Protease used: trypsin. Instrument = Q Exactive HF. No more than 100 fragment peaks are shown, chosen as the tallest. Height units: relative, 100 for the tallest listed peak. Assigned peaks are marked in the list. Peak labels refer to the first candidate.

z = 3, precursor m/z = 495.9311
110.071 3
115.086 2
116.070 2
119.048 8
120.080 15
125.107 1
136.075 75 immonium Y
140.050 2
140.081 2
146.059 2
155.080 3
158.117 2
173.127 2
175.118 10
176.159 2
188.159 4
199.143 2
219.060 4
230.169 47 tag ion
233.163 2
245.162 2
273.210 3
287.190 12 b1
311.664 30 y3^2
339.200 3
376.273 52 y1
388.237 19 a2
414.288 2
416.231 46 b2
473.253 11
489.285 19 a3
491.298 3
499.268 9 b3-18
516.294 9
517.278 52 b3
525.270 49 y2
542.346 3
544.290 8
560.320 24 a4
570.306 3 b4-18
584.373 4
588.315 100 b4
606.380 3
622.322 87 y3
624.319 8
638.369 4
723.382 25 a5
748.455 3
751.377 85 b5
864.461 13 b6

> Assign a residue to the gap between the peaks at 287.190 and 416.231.
The distance between the peaks is 129.041, which fits the residue mass of glutamate (E), 129.043.

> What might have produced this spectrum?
{"(+229.16)-GETAYLPC(+45.99)K(+229.16)": "99%"}